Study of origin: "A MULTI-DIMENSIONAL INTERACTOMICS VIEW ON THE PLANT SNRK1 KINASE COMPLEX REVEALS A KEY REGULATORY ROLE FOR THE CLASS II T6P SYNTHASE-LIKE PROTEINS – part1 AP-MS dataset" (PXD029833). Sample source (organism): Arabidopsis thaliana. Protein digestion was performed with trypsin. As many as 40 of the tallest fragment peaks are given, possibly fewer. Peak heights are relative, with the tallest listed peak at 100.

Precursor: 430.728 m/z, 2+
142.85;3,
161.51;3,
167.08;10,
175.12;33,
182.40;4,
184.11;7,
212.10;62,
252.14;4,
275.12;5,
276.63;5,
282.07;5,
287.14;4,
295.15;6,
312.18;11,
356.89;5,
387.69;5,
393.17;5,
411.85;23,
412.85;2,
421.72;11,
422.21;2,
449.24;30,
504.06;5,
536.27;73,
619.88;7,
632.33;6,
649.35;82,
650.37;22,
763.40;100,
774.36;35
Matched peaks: y1 at 175.12, a2 at 184.11, b2 at 212.10, HH internal at 275.12, y2-NH3 at 295.15, y2 at 312.18, precursor-H2O^2 at 421.72, precursor-NH3^2 at 422.21, y3 at 449.24, y4 at 536.27, y5-NH3 at 632.33, y5 at 649.35, y6 at 763.40
Sequences that fit:
1. PNLSHHR (prob. 0.99)
Modifications: none
Formula: C36H57N15O10
Calculated mass: 859.4413 Da
Cleavages seen: 6 of 6
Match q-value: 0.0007
Precursor neutral mass: 859.441 Da
Order taken from the database: none